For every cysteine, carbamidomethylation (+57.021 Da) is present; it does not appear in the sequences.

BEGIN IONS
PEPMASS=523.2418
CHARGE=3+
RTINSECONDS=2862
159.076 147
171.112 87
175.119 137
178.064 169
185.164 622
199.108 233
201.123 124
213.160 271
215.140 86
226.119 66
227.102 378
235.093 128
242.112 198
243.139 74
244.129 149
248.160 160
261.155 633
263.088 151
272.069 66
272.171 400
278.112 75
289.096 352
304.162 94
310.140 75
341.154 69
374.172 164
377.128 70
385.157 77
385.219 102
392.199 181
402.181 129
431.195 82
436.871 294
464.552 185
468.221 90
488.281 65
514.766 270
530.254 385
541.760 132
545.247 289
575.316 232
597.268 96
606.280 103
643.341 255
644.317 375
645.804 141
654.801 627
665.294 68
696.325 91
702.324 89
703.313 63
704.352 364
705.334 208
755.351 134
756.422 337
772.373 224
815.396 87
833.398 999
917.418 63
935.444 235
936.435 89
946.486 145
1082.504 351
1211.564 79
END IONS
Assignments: 248.160 (y2+ +TK), 385.219 (y3+ +H), 545.247 (y4+ +C), 644.317 (y5+ +V), 772.373 (y6+ +Q), 935.444 (y7+ +Y), 468.221 (y7++), 1082.504 (y8+ +F), 541.760 (y8++), 1211.564 (y9+ +E), 606.280 (y9++), 654.801 (y10++ +P), 436.871 (y10+++), 705.334 (y11++ +T), 159.076 (b2+ +AS), 755.351 (y6-NH3+), 917.418 (y7-H2O+), 597.268 (y9-H2O++), 645.804 (y10-H2O++), 696.325 (y11-H2O++), 242.112 (b3-H2O+), 374.172 (internal-PEF), 665.294 (internal-PEFYQ)
Match: ASTPEFYQVCHTK (confidence 0.99)
Formula: C69H102N18O22S | Error: -6.4 ppm | Bonds covered: 10 of 12 | Source protein: Actin-related protein 3 (Actr3, G3GZE6) | Protein positions: 385-397 | Neutral mass: 1566.704 Da | Specificity: one end was not made by the enzyme | Order not fixed by the main ion series: A1-S2, T12-K13

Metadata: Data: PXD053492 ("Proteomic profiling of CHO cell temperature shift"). The sample material stems from Cricetulus griseus. Conditions of this sample: strain: CHO-K1 (monoclonal antibody producing); material: cells; medium: SFM-II; treatment: 37 °C (no shift). The digestion used trypsin. Fragmentation: HCD; instrument: Orbitrap Eclipse.